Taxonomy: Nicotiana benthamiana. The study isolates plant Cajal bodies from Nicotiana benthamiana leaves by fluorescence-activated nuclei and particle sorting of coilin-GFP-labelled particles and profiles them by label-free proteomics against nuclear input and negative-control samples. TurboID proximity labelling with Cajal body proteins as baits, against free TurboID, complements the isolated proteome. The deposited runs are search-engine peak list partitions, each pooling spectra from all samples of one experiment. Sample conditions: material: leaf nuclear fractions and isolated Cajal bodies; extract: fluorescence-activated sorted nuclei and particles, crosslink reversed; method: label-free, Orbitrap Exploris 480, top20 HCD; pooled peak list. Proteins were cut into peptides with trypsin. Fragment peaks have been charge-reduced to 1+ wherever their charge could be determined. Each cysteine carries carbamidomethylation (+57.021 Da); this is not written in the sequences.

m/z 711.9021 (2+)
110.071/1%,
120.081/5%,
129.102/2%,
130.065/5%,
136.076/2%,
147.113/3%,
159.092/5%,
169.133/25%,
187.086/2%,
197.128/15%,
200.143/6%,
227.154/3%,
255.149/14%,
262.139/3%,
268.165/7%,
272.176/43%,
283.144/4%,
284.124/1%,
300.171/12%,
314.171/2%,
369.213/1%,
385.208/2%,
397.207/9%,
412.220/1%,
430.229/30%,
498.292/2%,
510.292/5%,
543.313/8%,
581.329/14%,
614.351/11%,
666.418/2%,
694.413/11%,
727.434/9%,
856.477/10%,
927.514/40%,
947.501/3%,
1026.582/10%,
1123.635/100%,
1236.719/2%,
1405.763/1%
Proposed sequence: WLPVAELALPADK (99%)
Theoretical neutral mass: 1421.7919 Da; Mass error: -1.5 ppm; Share of listed intensity explained: 86%; Bond coverage: 11 of 12; Neutral mass: 1421.790 Da
Marked peaks: 129.102 (y_1-H2O); 147.113 (y_1); 159.092 (Imm-W); 169.133 (int(PV-CO)); 197.128 (int(PV)); 262.139 (y_2); 268.165 (int(PVA)); 272.176 (a_2); 284.124 (int(PAD)); 300.171 (b_2); 314.171 (int(AEL)); 385.208 (int(AELA)); 397.207 (int(PVAE)); 412.220 (y_4-H2O); 430.229 (y_4); 510.292 (int(PVAEL)); 543.313 (y_5); 581.329 (int(PVAELA)); 614.351 (y_6); 727.434 (y_7); 856.477 (y_8); 927.514 (y_9); 1026.582 (y_10); 1123.635 (y_11); 1236.719 (y_12)